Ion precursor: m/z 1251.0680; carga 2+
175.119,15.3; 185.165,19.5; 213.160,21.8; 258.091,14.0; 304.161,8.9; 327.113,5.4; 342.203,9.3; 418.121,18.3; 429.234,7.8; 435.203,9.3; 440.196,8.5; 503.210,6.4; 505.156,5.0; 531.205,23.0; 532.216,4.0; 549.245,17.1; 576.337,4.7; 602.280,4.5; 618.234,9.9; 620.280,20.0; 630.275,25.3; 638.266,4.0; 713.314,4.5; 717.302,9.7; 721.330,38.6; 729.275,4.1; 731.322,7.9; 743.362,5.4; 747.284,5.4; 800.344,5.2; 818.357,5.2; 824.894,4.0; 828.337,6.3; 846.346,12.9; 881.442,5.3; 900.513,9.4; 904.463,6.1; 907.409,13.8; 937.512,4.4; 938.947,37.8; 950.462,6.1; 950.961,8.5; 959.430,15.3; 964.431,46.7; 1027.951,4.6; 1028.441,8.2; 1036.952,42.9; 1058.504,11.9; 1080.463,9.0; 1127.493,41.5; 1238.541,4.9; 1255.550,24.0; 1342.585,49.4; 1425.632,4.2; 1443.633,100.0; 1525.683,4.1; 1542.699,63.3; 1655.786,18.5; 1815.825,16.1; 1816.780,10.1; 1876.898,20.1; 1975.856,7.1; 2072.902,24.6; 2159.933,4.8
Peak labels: 175.119 (y_1 +R), 304.161 (y_2 +E), 435.203 (y_3 +M), 549.245 (y_4 +N), 620.280 (y_5 +A), 721.330 (y_6 +T), 907.409 (y_7 +W), 964.431 (y_8 +G), 1127.493 (y_9 +Y), 1255.550 (y_10 +Q), 1342.585 (y_11 +S), 1443.633 (y_12 +T), 1542.699 (y_13 +V), 1655.786 (y_14 +I), 1815.825 (y_15 +C[Carbamidomethyl]), 1975.856 (y_16 +C[Carbamidomethyl]), 2072.902 (y_17 +P), 1036.952 (y_17^2), 2159.933 (y_18 +S), 1080.463 (y_18^2), 213.160 (b_2 +LV), 342.203 (b_3 +E), 429.234 (b_4 +S), 846.346 (b_7 +PC[Carbamidomethyl]C[Carbamidomethyl]), 959.430 (b_8 +I), 1058.504 (b_9 +V), 532.216 (y_4-NH3), 1425.632 (y_12-H2O), 713.314 (y_12-H2O^2), 1525.683 (y_13-NH3), 1027.951 (y_17-H2O^2), 1028.441 (y_17-NH3^2), 828.337 (b_7-H2O), 185.165 (a_2), 818.357 (a_7), 258.091 (PC[Carbamidomethyl] internal), 418.121 (PC[Carbamidomethyl]C[Carbamidomethyl] internal), 505.156 (SPC[Carbamidomethyl]C[Carbamidomethyl] internal), 531.205 (PC[Carbamidomethyl]C[Carbamidomethyl]I internal), 630.275 (PC[Carbamidomethyl]C[Carbamidomethyl]IV internal), 731.322 (PC[Carbamidomethyl]C[Carbamidomethyl]IVT internal)
What it could be:
#1 LVESPC[Carbamidomethyl]C[Carbamidomethyl]IVTSQYGWTANMER | 0.99
Chemical formula: C106H165N29O35S3
Monoisotopic mass: 2500.1185 Da
Explained intensity: 81%
Backbone bonds with an ion: 19 of 20
Source protein: Heat shock protein 83 (PSYICH_LOCUS6108, A0A9P0GD21)
Residues the ladder does not order: L1-V2

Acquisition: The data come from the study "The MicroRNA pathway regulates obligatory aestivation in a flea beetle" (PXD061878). The sample analysed here came from Psylliodes chrysocephalus. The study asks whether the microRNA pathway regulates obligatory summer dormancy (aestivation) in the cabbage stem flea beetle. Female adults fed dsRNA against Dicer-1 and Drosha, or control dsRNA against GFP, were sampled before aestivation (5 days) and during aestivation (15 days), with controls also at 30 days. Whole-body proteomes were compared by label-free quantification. The sample: material: whole body, adult females (pool of 4). The digesting enzyme was trypsin. These are HCD spectra acquired on Q Exactive.